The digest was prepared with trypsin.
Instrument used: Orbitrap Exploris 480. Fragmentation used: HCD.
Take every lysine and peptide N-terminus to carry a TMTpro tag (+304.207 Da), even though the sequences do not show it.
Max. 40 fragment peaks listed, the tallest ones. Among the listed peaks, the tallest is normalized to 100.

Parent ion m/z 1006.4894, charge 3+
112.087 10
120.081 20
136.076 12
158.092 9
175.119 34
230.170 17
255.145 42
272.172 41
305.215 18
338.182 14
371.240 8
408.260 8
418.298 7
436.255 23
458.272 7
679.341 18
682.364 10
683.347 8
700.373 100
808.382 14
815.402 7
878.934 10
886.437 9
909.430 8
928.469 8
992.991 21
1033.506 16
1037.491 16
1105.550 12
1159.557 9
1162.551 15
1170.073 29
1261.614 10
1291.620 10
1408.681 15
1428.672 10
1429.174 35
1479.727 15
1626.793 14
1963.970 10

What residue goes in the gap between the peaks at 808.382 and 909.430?
The peaks are 101.048 apart, matching threonine (T) with residue mass 101.048.

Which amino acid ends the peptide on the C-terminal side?
Arginine, i.e. R.

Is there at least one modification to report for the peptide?
None to report.

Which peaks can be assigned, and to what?
ion	m/z
y1 +R	175.119
y2 +P	272.172
y3 +V	371.240
y4 +S	458.272
y6 +QN	700.373
y7 +D	815.402
y8 +A	886.437
y9 +F	1033.506
y10 +E	1162.551
y11 +V	1261.614
y12 +F	1408.681
y13 +A	1479.727
y14 +F	1626.793
y19++	1105.550
y20++ +E	1170.073
y23++ +AGD	1291.620
b1 +M	436.255
b4 +AGD	679.341
b5 +E	808.382
b6 +T	909.430
b7 +Q	1037.491
b13++	878.934
b14++ +V	928.469
b15++ +E	992.991
b18++ +FAD	1159.557
y1-NH3	158.092
y2-NH3	255.145
y6-H2O	682.364
y6-NH3	683.347
y17-NH3	1963.970
a1	408.260
imm. R-NH3	112.087
imm. F	120.081
whole tag	305.215

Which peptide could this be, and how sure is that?
MAGDETQPTRFAFVEFADQNSVPR - 0.99